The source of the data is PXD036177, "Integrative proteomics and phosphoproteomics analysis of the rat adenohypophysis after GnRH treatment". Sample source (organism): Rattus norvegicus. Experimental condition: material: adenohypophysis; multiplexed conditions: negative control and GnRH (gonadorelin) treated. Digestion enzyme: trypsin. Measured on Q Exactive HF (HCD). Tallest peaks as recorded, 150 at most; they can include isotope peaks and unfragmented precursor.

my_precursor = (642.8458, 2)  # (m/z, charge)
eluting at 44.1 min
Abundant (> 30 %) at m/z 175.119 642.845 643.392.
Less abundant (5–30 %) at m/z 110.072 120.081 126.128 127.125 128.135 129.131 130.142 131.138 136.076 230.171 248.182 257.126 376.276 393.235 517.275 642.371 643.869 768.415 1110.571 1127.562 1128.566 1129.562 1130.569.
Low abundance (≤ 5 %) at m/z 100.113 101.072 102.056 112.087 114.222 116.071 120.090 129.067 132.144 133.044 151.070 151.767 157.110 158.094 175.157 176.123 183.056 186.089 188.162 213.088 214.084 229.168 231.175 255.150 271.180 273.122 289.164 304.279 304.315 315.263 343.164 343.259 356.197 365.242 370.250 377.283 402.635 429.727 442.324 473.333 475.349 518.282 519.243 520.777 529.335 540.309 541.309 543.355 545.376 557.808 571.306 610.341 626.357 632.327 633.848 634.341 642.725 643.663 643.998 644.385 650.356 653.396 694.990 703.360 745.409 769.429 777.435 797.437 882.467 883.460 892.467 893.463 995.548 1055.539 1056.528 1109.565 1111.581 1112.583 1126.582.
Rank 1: (tmt)-YFLDNLDR
Confidence: confident
Calculated mass: 1283.6713 Da
Matched intensity: 56%
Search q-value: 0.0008
From protein: Guanine nucleotide-binding protein subunit alpha-12 (Gna12, Q63210)
Residues: 179-186
Precursor neutral mass: 1283.677 Da
Residues whose order the peaks leave open: none
Ion assignments: 642.845 = p++; 175.119 = y(1); 230.171 = tag ion; 130.142 = reporter ion; 128.135 = reporter ion; 127.125 = reporter ion; 126.128 = reporter ion; 131.138 = reporter ion; 129.131 = reporter ion; 517.275 = y(4); 768.415 = b(4); 120.081 = imm. F; 1110.571 = b(7); 136.076 = imm. Y; 393.235 = b(1); 882.467 = b(5); 158.094 = y(1)-NH3; 653.396 = b(3); 540.309 = b(2); 1111.581 = b(7) iso1; 892.467 = y(7); 273.122 = y(2)-NH3; 518.282 = y(4) iso1; 365.242 = a(1); 633.848 = p-H2O++; 541.309 = b(2) iso1; 112.087 = imm. R-NH3; 634.341 = p-NH3++; 995.548 = b(6); 893.463 = y(7) iso1; 176.123 = y(1) iso1; 1112.583 = b(7) iso2; 157.110 = y(1)-H2O; 231.175 = tag ion iso1; 343.164 = internal LDN; 132.144 = reporter ion iso1